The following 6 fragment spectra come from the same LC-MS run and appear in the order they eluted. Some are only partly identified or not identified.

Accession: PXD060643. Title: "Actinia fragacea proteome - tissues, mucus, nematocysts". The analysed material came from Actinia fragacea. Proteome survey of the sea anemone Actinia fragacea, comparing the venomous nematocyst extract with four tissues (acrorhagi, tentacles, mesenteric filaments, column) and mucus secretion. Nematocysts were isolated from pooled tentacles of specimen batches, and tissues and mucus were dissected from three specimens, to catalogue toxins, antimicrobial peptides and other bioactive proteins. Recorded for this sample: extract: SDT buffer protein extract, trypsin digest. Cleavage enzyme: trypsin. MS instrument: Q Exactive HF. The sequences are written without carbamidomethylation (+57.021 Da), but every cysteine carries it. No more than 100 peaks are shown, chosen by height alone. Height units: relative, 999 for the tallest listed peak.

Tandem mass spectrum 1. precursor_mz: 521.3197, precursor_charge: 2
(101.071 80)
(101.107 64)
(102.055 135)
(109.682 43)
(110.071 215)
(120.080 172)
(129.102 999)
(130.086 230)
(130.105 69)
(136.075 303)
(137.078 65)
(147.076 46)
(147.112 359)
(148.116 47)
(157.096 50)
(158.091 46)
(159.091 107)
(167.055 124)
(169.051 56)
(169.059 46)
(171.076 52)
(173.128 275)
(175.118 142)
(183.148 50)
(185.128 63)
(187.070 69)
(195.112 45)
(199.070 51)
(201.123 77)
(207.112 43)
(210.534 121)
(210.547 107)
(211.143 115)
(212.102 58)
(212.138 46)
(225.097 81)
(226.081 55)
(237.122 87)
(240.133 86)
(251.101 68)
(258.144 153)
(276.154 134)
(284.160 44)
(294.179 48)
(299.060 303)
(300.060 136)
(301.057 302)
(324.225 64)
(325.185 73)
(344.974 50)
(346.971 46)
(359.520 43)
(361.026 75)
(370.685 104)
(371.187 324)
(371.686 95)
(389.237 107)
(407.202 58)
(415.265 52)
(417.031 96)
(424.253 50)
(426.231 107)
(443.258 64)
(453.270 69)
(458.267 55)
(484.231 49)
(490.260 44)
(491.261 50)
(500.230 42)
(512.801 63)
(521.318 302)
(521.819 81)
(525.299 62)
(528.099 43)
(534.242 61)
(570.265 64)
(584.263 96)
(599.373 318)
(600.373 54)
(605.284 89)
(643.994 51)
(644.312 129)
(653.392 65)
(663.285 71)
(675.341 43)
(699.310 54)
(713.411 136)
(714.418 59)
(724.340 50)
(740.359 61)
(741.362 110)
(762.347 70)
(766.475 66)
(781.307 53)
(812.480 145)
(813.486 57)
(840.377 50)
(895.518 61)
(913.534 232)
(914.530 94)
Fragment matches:
- y(1), 147.112
- y(2), 276.154
- y(3), 389.237
- y(5), 599.373
- y(6), 713.411
- y(7), 812.480
- y(8), 913.534
- b(4), 443.258
- b(6), 653.392
- b(7), 766.475
- b(8), 895.518
- y(1)-H2O, 129.102
- y(1)-NH3, 130.086
- y(2)-H2O, 258.144
- b(2)-H2O, 212.138
- b(4)-NH3, 426.231
- a(1), 101.107
- a(4), 415.265
- prec-NH3++, 512.801
- prec++, 521.318
- PLI internal, 324.225
- NPL internal, 325.185
- VNPL internal, 424.253
- PLIE internal, 453.270
- imm E, 102.055
- y(1)-H2O isotope, 130.105
- y(1) isotope, 148.116
- prec++ isotope, 521.819
- y(5) isotope, 600.373
- y(6) isotope, 714.418
- y(7) isotope, 813.486
- y(8) isotope, 914.530
Best hit: KTVNPLIEK
Confidence: very strong
Bond coverage: 7 of 8; Protein match: 60S ribosomal protein L7a (LOC116298215, A0A6P8I3M9)

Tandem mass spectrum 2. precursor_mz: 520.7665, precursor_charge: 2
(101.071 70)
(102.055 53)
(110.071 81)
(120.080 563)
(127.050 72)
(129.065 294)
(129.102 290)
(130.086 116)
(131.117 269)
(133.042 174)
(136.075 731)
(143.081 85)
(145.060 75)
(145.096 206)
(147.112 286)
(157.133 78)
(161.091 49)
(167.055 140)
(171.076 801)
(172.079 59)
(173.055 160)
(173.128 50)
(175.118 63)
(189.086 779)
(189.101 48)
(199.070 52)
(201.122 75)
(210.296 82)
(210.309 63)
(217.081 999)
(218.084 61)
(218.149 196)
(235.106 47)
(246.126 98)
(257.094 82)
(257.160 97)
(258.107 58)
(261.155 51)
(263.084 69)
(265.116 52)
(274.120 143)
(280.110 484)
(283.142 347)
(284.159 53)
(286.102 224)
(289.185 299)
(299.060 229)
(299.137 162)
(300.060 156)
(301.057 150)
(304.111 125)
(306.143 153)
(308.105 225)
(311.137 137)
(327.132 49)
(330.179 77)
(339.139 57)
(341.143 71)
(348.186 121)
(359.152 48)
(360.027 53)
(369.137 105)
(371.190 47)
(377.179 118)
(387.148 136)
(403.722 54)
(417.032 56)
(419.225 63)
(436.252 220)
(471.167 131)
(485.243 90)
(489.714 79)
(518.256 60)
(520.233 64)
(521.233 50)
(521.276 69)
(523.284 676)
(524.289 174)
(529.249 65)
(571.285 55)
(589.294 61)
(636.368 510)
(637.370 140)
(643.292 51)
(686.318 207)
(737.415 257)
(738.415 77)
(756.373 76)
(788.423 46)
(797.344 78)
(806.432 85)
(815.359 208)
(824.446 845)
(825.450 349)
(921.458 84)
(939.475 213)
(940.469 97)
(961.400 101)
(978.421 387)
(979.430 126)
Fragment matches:
- y(1), 147.112
- y(2), 218.149
- y(3), 289.185
- y(4), 436.252
- y(5), 523.284
- y(6), 636.368
- y(7), 737.415
- y(8), 824.446
- y(9), 939.475
- b(2), 217.081
- b(3), 304.111
- y(1)-H2O, 129.102
- y(1)-NH3, 130.086
- y(2)-NH3, 201.122
- y(4)-NH3, 419.225
- y(8)-H2O, 806.432
- y(8)-H2O++, 403.722
- y(9)-H2O, 921.458
- b(2)-H2O, 199.070
- b(3)-H2O, 286.102
- b(4)-H2O, 387.148
- a(2), 189.086
- AA internal, 143.081
- SF internal, 235.106
- SFA internal, 306.143
- SFAA internal, 377.179
- imm F, 120.080
- b(2) isotope, 218.084
- y(5) isotope, 524.289
- y(6) isotope, 637.370
- y(7) isotope, 738.415
- y(8) isotope, 825.450
Best hit: TDSTISFAAK
Confidence: very strong
Bond coverage: 9 of 9; Protein match: DBH-like monooxygenase protein 2 homolog (LOC116291339, A0A6P8HF57)

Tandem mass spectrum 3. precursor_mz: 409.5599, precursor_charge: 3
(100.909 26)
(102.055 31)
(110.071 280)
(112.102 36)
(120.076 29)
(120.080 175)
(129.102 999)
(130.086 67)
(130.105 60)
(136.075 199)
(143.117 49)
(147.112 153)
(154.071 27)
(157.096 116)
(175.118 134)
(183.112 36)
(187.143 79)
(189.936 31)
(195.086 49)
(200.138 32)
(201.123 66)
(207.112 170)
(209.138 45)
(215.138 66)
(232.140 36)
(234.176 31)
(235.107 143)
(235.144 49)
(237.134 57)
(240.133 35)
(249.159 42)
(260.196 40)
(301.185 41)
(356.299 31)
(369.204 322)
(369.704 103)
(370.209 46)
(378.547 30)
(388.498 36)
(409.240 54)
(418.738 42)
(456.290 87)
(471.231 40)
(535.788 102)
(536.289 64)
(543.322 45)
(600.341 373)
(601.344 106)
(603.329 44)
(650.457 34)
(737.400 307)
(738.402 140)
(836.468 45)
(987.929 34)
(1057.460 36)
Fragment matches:
- y(1), 175.118
- y(4), 456.290
- y(5), 543.322
- y(6), 600.341
- y(7), 737.400
- y(7)++, 369.204
- y(8), 836.468
- y(8)++, 418.738
- y(10)++, 535.788
- b(2), 157.096
- a(2), 129.102
- HG internal, 195.086
- SF-CO internal, 207.112
- VH-CO internal, 209.138
- SF internal, 235.107
- VH internal, 237.134
- SFVH internal, 471.231
- imm H, 110.071
- imm F, 120.080
- a(2) isotope, 130.105
- y(7)++ isotope, 369.704
- y(7)++ 2nd isotope, 370.209
- y(10)++ isotope, 536.289
- y(6) isotope, 601.344
- y(7) isotope, 738.402
Best hit: GVSFVHGSPLAR
Confidence: very strong
Bond coverage: 7 of 11; Protein match: Arylsulfatase B-like (LOC116291801, A0A6P8HQF9)

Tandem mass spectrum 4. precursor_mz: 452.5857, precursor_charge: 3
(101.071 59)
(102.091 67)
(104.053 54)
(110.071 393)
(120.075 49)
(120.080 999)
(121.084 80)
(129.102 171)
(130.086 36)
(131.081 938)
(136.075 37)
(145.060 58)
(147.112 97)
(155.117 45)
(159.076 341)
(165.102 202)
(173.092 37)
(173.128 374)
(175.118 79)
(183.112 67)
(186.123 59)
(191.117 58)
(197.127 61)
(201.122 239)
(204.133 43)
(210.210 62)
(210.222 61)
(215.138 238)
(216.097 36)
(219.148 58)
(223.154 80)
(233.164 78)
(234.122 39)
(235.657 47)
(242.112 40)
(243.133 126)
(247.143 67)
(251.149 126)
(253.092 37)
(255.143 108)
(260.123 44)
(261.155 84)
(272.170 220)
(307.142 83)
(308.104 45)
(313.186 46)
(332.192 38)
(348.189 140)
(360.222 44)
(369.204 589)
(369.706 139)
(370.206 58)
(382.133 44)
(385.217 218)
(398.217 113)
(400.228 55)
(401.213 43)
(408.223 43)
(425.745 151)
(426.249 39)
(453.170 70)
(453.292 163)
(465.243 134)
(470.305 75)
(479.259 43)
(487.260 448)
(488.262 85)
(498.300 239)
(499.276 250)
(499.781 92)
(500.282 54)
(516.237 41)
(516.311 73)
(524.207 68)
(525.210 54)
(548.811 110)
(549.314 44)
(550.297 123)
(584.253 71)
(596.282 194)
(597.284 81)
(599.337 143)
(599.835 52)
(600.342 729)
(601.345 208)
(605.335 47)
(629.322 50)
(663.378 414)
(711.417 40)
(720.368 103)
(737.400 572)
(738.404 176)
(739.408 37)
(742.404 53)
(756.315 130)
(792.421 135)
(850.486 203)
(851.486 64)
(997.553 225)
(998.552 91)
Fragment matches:
- y(1), 175.118
- y(2), 272.170
- y(3), 400.228
- y(4), 487.260
- y(5), 600.342
- y(6), 737.400
- y(6)++, 369.204
- y(7), 850.486
- y(7)++, 425.745
- y(8), 997.553
- y(8)++, 499.276
- y(9)++, 548.811
- y(10)++, 599.337
- b(2), 159.076
- b(3), 260.123
- y(2)-NH3, 255.143
- y(6)-NH3, 720.368
- b(3)-H2O, 242.112
- a(2), 131.081
- AT internal, 173.092
- TV-CO internal, 173.128
- TV-H2O internal, 183.112
- TV internal, 201.122
- SQ internal, 216.097
- VF-CO internal, 219.148
- LH-CO internal, 223.154
- VF internal, 247.143
- LH internal, 251.149
- TVF internal, 348.189
- FLH internal, 398.217
- imm Q, 101.071
- imm H, 110.071
- imm F, 120.080
- imm F isotope, 121.084
- y(6)++ isotope, 369.706
- y(6)++ 2nd isotope, 370.206
- y(7)++ isotope, 426.249
- y(4) isotope, 488.262
- y(8)++ isotope, 499.781
- y(8)++ 2nd isotope, 500.282
- y(9)++ isotope, 549.314
- y(10)++ isotope, 599.835
- y(5) isotope, 601.345
- y(6) isotope, 738.404
- y(6) 2nd isotope, 739.408
- y(7) isotope, 851.486
- y(8) isotope, 998.552
Best hit: SATVFLHLSQPR
Confidence: very strong
Bond coverage: 10 of 11; Protein match: FK506-binding protein 5-like (LOC116290839, A0A6P8HFQ2)

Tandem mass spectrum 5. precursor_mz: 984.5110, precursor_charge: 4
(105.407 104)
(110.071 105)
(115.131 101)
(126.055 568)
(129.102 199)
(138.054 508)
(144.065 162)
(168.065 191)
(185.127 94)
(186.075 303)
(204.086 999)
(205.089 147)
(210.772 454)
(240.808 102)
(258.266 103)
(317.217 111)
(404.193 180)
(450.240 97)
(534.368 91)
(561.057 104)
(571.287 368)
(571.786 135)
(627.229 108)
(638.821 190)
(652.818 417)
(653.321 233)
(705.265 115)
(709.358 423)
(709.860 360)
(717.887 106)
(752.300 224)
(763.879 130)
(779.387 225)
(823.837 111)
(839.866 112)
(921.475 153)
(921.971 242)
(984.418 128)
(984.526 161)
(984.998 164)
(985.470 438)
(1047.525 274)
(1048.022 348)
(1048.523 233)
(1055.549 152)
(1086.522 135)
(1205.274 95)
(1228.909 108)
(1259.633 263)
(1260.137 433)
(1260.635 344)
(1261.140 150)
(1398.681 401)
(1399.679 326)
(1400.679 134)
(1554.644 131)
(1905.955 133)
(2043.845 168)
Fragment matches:
- y(3), 317.217
- y(7), 779.387
- y(13), 1398.681
- y(14)++, 763.879
- y(20)++, 1047.525
- y(24)++, 1259.633
- b(9)++, 571.287
- b(10)++, 652.818
- b(11)++, 709.358
- b(15)++, 921.475
- y(1)-H2O, 129.102
- imm H, 110.071
- b(9)++ isotope, 571.786
- b(10)++ isotope, 653.321
- b(11)++ isotope, 709.860
- b(15)++ isotope, 921.971
- y(20)++ isotope, 1048.022
- y(20)++ 2nd isotope, 1048.523
- y(24)++ isotope, 1260.137
- y(24)++ 2nd isotope, 1260.635
- y(24)++ 3rd isotope, 1261.140
- y(13) isotope, 1399.679
- y(13) 2nd isotope, 1400.679
Best hit: KLQTQYNQHYIPIVDPGISNVQPSGSYKPYSDGLK
Confidence: weak

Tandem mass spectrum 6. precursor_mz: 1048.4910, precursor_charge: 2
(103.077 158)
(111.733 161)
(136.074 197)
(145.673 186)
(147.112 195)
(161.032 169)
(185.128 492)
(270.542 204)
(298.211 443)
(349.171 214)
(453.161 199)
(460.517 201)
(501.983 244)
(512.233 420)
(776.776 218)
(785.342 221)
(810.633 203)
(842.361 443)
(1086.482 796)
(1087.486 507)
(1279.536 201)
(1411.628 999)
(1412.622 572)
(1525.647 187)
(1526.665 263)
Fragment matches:
- y(1), 147.112
- y(3), 349.171
- y(4), 512.233
- y(6), 785.342
- y(7), 842.361
- y(9), 1086.482
- y(12), 1411.628
- y(13), 1525.647
- b(2), 185.128
- b(3), 298.211
- imm Y, 136.074
- y(9) isotope, 1087.486
- y(12) isotope, 1412.622
Best hit: ALLLCNPNNPFGCIYSDK
Confidence: strong
Bond coverage: 10 of 17; Protein match: Probable inactive 1-aminocyclopropane-1-carboxylate synthase-like protein 2 (LOC116308956, A0A6P8JCK1)